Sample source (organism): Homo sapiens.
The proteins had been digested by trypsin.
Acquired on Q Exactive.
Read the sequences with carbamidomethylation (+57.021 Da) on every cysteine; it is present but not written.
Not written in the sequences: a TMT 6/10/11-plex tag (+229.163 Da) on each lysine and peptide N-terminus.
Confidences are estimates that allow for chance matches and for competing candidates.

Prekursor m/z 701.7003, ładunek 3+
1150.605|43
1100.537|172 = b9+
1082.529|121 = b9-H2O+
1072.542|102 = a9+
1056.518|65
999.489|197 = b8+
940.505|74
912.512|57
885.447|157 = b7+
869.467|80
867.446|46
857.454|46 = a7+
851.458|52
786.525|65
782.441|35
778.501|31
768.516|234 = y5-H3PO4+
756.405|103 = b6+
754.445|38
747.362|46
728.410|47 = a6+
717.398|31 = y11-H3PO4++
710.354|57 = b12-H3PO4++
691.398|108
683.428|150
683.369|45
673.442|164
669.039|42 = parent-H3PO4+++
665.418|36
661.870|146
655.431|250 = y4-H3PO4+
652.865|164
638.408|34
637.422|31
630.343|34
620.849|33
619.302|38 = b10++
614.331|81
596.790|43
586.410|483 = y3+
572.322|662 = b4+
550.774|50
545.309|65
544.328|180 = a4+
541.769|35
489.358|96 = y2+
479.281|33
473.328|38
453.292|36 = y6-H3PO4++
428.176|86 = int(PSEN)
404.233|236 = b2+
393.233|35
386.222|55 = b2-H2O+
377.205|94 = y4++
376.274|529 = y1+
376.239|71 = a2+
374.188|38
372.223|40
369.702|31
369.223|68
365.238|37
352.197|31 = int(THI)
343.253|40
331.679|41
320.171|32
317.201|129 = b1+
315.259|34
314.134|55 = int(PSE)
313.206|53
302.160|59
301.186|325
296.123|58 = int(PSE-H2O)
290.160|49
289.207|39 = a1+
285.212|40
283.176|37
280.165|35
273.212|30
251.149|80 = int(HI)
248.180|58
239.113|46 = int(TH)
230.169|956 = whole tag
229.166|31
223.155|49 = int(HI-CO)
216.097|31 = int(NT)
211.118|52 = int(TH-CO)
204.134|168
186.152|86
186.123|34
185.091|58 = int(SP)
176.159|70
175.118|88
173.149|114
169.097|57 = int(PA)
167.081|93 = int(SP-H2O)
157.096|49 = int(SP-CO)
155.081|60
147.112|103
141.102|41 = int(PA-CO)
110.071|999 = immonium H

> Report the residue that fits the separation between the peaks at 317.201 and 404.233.
It works out to 87.032, which fits serine (S) (residue mass 87.032).

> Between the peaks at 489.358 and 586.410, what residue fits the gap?
gap=97.052; residue=proline (P); residue mass=97.053

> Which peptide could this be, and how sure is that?
SSPAPSENTHIS[Phospho]PLK
Conf.: 98%